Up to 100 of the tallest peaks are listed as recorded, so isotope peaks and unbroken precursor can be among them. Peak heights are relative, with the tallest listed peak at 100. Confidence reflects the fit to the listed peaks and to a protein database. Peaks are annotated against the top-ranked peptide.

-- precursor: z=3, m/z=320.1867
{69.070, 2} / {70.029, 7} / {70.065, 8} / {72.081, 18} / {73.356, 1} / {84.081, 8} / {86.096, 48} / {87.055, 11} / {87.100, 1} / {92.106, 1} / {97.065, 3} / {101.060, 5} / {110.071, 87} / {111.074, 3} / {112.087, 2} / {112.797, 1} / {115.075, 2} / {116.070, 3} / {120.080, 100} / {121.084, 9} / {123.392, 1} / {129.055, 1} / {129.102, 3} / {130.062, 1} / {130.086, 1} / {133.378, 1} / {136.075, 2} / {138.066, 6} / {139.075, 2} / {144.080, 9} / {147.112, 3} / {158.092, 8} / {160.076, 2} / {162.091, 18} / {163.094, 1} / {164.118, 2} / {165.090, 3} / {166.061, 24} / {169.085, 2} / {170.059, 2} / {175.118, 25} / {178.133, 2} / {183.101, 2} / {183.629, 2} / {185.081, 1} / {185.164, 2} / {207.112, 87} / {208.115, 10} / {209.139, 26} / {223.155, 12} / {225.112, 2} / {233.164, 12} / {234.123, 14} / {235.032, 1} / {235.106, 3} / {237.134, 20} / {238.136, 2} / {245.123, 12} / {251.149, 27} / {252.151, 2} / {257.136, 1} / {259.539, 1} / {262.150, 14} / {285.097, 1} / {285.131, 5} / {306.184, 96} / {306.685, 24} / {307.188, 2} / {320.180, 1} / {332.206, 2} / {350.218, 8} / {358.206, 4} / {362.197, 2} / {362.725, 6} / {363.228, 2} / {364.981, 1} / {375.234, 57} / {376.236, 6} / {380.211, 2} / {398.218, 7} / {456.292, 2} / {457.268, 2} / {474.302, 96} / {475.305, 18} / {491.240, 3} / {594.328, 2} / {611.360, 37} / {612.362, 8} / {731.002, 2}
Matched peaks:
F immonium 120.080
y5^2+ 306.184
y4 474.302
H immonium 110.071
a2 207.112
y3 375.234
L/I immonium 86.096
y5 611.360
IH internal 251.149
HV-28 internal 209.139
y1 175.118
y5^2+ isotope 306.685
HV internal 237.134
V immonium 72.081
y4 isotope 475.305
b4-18^2+ 234.123
y2 262.150
IH-28 internal 223.155
y2-17 245.123
a2 isotope 208.115
F immonium isotope 121.084
y5 isotope 612.362
y1-17 158.092
IHV internal 350.218
FIH internal 398.218
y3 isotope 376.236
y6^2+ 362.725
y3-17 358.206
b2 235.106
H immonium isotope 111.074
y6^2+ isotope 363.228
R-17 immonium 112.087
IH internal isotope 252.151
HV internal isotope 238.136
y5-17 594.328
y5^2+ 2nd isotope 307.188
y4-18 456.292
L/I immonium isotope 87.100
What it could be: {"SFIHVLSR": "99%"}
Elemental formula: C44H71N13O11
Theoretical neutral mass: 957.5396 Da
Error: -1.4 ppm
Share of listed intensity explained: 83%
Bond coverage: 6 of 7
Species: Mytilus edulis
Neutral mass: 957.538 Da
Residues the ladder does not order: S1-F2

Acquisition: The specimen is from Mytilus edulis. The sample: material: digestive gland mitochondria; extract: phosphoprotein enrichment; treatment: normoxic control. Protease used: trypsin. The data come from Q Exactive.